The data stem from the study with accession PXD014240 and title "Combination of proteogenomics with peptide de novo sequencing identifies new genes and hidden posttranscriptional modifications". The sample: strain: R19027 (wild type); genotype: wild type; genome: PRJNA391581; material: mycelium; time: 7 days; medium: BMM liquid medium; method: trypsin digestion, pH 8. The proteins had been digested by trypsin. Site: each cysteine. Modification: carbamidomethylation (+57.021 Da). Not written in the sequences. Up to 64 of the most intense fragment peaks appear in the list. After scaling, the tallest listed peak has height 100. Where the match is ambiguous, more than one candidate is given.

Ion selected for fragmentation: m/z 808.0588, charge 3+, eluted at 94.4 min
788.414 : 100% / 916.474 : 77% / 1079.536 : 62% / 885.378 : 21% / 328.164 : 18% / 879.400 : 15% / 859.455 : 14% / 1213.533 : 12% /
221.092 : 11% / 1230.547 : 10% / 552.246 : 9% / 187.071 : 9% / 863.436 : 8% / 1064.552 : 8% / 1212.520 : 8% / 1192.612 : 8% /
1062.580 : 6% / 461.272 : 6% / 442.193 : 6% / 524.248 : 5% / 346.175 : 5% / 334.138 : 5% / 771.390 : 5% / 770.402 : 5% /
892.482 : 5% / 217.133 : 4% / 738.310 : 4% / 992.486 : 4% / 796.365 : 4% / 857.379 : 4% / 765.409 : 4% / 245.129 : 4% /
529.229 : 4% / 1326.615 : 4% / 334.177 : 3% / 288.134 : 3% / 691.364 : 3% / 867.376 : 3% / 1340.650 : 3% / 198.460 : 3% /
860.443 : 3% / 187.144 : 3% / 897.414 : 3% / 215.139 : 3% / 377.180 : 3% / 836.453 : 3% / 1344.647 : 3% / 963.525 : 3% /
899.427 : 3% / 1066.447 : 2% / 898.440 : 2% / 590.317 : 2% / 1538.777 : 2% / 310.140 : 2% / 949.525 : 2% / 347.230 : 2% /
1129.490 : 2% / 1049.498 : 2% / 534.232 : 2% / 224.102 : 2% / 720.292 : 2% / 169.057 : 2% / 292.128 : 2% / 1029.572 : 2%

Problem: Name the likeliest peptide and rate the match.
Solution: EGFPGSYFPFTIYGAPTENSIK
Confidence: 0.99
Other contenders: none in contention

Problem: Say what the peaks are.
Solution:
347.23,y3 +SIK
461.27,y4 +N
590.32,y5 +E
691.36,y6 +T
788.41,y7 +P
859.46,y8 +A
916.47,y9 +G
1079.54,y10 +Y
1192.61,y11 +I
187.07,b2 +EG
334.14,b3 +F
738.31,b7
885.38,b8 +F
1129.49,b10 +PF
1230.55,b11 +T
770.40,y7-H2O
771.39,y7-NH3
720.29,b7-H2O
867.38,b8-H2O
857.38,a8
187.14,int TI-CO
215.14,int TI
217.13,int FP-CO
221.09,int YG
245.13,int FP
292.13,int YGA
328.16,int PFT-H2O
334.18,int IYG
346.18,int PFT
442.19,int PTEN
529.23,int PTENS
552.25,int PGSYF

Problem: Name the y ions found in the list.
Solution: y3, y4, y5, y6, y7, y8, y9, y10 and y11.

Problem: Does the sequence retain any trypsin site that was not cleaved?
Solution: Zero.

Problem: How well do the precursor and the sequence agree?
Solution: Computed m/z 808.0582, giving +0.7 ppm error.